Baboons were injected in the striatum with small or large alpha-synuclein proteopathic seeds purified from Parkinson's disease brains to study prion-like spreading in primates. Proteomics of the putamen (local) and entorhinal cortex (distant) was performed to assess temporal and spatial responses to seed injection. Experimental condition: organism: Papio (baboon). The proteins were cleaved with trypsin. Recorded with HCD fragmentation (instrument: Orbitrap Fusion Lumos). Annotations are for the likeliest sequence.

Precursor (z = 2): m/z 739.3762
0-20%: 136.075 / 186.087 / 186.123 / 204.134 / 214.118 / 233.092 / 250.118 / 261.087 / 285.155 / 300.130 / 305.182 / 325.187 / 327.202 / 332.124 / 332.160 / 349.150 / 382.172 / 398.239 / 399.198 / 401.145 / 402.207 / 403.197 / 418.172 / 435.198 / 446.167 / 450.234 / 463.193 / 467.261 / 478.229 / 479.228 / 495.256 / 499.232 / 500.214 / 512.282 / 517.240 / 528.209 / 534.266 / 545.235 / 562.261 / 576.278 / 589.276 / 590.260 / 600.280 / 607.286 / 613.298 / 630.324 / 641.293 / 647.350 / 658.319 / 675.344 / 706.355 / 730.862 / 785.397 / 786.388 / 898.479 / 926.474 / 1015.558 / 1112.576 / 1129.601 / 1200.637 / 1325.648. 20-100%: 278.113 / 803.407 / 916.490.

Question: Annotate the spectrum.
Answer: 204.13 is y2 +GK | 305.18 is y3 +T | 479.23 is y4 +C(+71.04) | 607.29 is y5 +Q | 706.36 is y6 +V | 803.41 is y7 +P | 402.21 is y7^2+ | 916.49 is y8 +L | 1015.56 is y9 +V | 1129.60 is y10 +N | 1200.64 is y11 +A | 278.11 is b2 +YN | 349.15 is b3 +A | 463.19 is b4 +N | 562.26 is b5 +V | 675.34 is b6 +L | 186.12 is y2-H2O | 589.28 is y5-H2O | 590.26 is y5-NH3 | 785.40 is y7-H2O | 786.39 is y7-NH3 | 898.48 is y8-H2O | 450.23 is y8-NH3^2+ | 1112.58 is y10-NH3 | 261.09 is b2-NH3 | 332.12 is b3-NH3 | 446.17 is b4-NH3 | 545.24 is b5-NH3 | 658.32 is b6-NH3 | 250.12 is a2 | 435.20 is a4 | 534.27 is a5 | 647.35 is a6 | 730.86 is precursor-NH3^2+ | 186.09 is internal NA | 214.12 is internal NV | 285.16 is internal ANV | 300.13 is internal NAN | 325.19 is internal PVQ | 327.20 is internal NVL | 398.24 is internal ANVL | 399.20 is internal NANV | 499.23 is internal PVQC(+71.04) | 600.28 is internal PVQC(+71.04)T | 136.08 is imm Y

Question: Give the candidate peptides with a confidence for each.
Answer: YNANVLPVQC(+71.04)TGK, 90%

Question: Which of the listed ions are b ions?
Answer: b2, b3, b4, b5 and b6.

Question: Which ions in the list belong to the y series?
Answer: y2, y3, y4, y5, y6, y7, y8, y9, y10 and y11.